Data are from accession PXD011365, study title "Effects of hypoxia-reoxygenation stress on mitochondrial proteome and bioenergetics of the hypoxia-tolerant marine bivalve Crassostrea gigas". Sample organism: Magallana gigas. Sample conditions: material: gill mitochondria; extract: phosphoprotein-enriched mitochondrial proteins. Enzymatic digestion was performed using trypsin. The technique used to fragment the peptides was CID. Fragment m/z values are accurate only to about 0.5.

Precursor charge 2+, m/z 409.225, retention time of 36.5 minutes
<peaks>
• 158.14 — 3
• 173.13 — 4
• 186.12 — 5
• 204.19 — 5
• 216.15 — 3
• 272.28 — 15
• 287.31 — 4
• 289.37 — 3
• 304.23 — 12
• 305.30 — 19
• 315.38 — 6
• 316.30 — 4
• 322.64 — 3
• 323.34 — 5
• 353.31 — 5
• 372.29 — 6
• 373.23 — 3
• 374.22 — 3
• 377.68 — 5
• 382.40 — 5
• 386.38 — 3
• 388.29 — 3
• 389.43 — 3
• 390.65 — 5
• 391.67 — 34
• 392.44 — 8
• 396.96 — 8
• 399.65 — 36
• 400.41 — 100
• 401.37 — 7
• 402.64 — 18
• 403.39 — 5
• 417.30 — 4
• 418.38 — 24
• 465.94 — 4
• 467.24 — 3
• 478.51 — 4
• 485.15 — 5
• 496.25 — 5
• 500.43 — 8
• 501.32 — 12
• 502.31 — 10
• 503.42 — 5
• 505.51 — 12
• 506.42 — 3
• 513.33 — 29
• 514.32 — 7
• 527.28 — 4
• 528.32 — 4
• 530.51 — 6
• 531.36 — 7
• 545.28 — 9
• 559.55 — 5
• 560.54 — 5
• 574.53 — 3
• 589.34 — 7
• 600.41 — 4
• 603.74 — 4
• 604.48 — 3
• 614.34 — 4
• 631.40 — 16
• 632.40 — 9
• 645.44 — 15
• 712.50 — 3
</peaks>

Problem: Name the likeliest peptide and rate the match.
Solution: GDNLLTGK (confidence 98%)

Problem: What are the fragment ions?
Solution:
- b2, 173.13
- y2, 204.19
- y3, 305.30
- precursor-H2O^2, 400.41
- y4, 418.38
- b5, 513.33
- y5, 531.36
- b6, 614.34
- y6, 645.44

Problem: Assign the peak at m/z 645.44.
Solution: The annotation at m/z 645.44 is y6, which stands for the last 6 residues (NLLTGK), charge 1+.

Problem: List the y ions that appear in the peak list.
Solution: y2, y3, y4, y5 and y6.